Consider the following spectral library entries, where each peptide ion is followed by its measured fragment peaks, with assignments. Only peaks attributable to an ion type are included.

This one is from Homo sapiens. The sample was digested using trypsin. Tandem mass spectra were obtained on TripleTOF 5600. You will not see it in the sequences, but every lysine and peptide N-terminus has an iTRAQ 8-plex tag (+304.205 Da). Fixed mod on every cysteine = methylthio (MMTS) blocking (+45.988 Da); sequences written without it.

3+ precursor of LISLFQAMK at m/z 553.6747
104.054 7 imm. M
172.108 3 internal-QA-CO
173.129 4 internal-IS-CO
183.113 5 internal-IS-H2O
200.104 4 internal-QA
201.124 3 internal-IS
276.134 25 internal-FQ
305.212 20 whole tag
347.169 3 internal-FQA
390.301 12 a1
418.295 100 b1
451.315 78 y1
503.380 6 a2
531.377 52 b2
582.355 64 y2
590.416 5 a3
600.402 10 b3-H2O
618.408 81 b3
653.393 58 y3
703.498 12 a4
713.483 54 b4-H2O
731.495 77 b4
763.437 9 y4-H2O
764.427 18 y4-NH3
781.450 10 y4
850.568 3 a5
878.562 28 b5
928.526 4 y5
1006.612 8 b6
1077.656 10 b7
Est. probability: 99%

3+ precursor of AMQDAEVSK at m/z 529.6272
104.053 6 imm. M
187.071 4 internal-DA
300.154 3 internal-AEV
305.212 16 whole tag
316.113 4 internal-DAE
348.250 6 a1
376.248 100 b1
451.310 47 y1
479.292 10 a2
507.285 38 b2
520.343 3 y2-H2O
538.344 83 y2
635.347 13 b3
637.414 17 y3
750.370 63 b4
766.464 8 y4
821.412 26 b5
950.445 52 b6
Est. probability: 99%

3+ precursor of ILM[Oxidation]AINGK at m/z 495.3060
305.212 49 whole tag
390.302 16 a1
418.298 100 b1
451.319 67 y1
508.336 14 y2
531.380 45 b2
614.423 11 b3-CH4SO
622.381 14 y3
678.418 20 b3
749.458 28 b4
Est. probability: 99%